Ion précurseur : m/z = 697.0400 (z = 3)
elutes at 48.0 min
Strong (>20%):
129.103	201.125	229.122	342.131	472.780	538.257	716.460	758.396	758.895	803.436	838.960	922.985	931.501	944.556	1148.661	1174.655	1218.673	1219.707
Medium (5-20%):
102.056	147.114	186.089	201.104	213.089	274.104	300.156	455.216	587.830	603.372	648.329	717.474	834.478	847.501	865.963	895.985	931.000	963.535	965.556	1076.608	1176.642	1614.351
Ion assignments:
immonium E	102.056
y1-H2O	129.103
y1	147.114
a2	201.125
b2	229.122
internal ASD	274.104
b3	300.156
y7	834.478
y18++	931.000
y8	963.535
y9	1076.608
y11	1218.673
Peptide call: DLANASDAIAAIELAARFEK
Certainty: 90%
Calculated mass: 2088.0851 Da
Backbone bonds with an ion: 7 of 19
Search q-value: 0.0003
Order taken from the database: D1-L2, N4-I9, L14-E19
Apparently also in the isolation window: AKGYIDKGELVPDEITIPMILETLK, charge 4, m/z 697.39; its peaks: y5 603.372, y6 716.460, y7 847.501, y8 944.556, b11 1174.655

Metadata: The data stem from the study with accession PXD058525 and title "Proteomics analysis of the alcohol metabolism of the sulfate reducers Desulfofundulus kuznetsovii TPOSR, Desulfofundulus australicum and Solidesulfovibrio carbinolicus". Sample details: material: cells; genotype: wild type; treatment: electron donor: methanol; dose: 20 mM; medium: sulfate basal medium with cobalt and vitamin B12; time: mid-exponential phase. Proteolysis was carried out with trypsin. Acquisition details: instrument Orbitrap Exploris 480, fragmentation HCD.